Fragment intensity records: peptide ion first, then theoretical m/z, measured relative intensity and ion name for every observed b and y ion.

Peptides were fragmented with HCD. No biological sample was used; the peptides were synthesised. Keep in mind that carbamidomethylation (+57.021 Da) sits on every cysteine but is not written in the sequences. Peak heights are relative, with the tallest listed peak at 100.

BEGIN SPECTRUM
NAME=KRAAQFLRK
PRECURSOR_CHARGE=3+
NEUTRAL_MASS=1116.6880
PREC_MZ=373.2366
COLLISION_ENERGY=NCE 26
m/z (Th);relative abundance [%];annotation
282.187;24;y4^2
416.298;65;y3
427.278;24;b4
495.304;64;y8^2
555.336;16;b5
563.366;100;y4
691.425;15;y5
END SPECTRUM

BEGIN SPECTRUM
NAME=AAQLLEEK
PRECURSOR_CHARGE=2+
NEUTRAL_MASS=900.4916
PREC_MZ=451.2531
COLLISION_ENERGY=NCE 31
m/z (Th);relative abundance [%];annotation
143.081;72;b2
147.113;47;y1
259.645;7;y4^2
271.140;43;b3
276.155;74;y2
380.216;2;y6^2
384.224;9;b4
405.198;57;y3
518.282;88;y4
631.366;100;y5
759.425;35;y6
830.462;16;y7
END SPECTRUM

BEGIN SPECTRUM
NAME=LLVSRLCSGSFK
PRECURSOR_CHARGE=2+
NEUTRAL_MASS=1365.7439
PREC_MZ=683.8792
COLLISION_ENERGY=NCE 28
m/z (Th);relative abundance [%];annotation
147.113;93;y1
227.175;65;b2
294.181;57;y2
326.244;7;b3
381.213;12;y3
438.235;19;y4
521.261;12;y9^2
525.267;31;y5
569.377;15;b5
570.795;62;y10^2
610.826;7;b11^2
627.337;53;y11^2
682.461;11;b6
685.297;15;y6
798.381;15;y7
842.492;32;b7
929.524;15;b8
986.545;23;b9
1041.515;32;y9
1073.577;80;b10
1140.583;63;y10
1220.646;100;b11
END SPECTRUM

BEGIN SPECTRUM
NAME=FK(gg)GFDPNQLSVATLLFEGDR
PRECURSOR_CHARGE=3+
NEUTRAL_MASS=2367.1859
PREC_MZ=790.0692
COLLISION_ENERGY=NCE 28
m/z (Th);relative abundance [%];annotation
175.119;13;y1
347.167;21;y3
390.214;13;b2
447.235;3;b3
460.717;14;b7^2
476.210;27;y4
524.746;40;b8^2
581.288;21;b9^2
594.303;9;b4
623.278;100;y5
624.804;13;b10^2
674.338;7;b11^2
709.330;38;b5
709.857;14;b12^2
736.362;89;y6
760.381;9;b13^2
849.446;39;y7
920.426;17;b7
950.494;69;y8
1021.531;86;y9
1048.485;22;b8
1120.600;30;y10
1161.569;12;b9
1207.632;59;y11
1248.601;5;b10
1320.716;12;y12
END SPECTRUM

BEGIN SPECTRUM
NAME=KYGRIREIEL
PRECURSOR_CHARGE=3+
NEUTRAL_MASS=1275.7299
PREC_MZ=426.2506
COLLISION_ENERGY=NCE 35
m/z (Th);relative abundance [%];annotation
132.102;10;y1
452.262;4;b7^2
493.293;12;y8^2
508.804;1;b8^2
573.325;5;b9^2
574.825;100;y9^2
659.372;2;y5
772.456;2;y6
END SPECTRUM

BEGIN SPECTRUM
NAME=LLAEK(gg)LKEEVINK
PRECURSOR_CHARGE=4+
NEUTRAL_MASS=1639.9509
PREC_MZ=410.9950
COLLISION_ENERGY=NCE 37
m/z (Th);relative abundance [%];annotation
147.113;37;y1
187.624;2;y3^2
227.175;28;b2
237.158;1;y4^2
261.156;100;y2
298.213;4;b3
374.240;46;y3
430.248;5;y7^2
472.268;2;y11^3
473.308;13;y4
486.790;3;y8^2
602.351;8;y5
607.859;4;y9^2
669.393;3;b5
672.380;2;y10^2
707.899;2;y11^2
731.393;15;y6
859.488;11;y7
972.572;7;y8
END SPECTRUM

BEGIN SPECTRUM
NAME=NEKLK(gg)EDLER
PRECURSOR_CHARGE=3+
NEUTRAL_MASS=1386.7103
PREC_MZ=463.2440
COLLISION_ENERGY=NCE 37
m/z (Th);relative abundance [%];annotation
175.119;64;y1
244.093;9;b2
304.162;32;y2
417.246;84;y3
485.272;14;b4
508.772;9;y7^2
532.273;69;y4
572.820;20;y8^2
637.341;9;y9^2
661.315;100;y5
903.453;38;y6
1016.537;19;y7
END SPECTRUM

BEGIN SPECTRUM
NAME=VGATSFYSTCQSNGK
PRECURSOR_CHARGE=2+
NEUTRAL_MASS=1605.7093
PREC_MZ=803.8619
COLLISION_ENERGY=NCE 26
m/z (Th);relative abundance [%];annotation
147.113;2;y1
157.097;11;b2
204.134;11;y2
228.134;14;b3
318.177;8;y3
329.182;15;b4
405.209;17;y4
416.214;7;b5
522.724;1;y9^2
533.268;8;y5
563.282;10;b6
596.259;5;y10^2
639.775;3;y11^2
690.298;10;y12^2
693.298;18;y6
725.817;7;y13^2
726.346;9;b7
754.328;5;y14^2
794.346;29;y7
813.378;2;b8
881.378;89;y8
914.425;1;b9
1044.442;100;y9
1191.510;53;y10
1202.515;3;b11
1278.542;57;y11
1289.547;1;b12
1379.590;14;y12
1403.590;2;b13
1450.627;2;y13
1507.648;4;y14
END SPECTRUM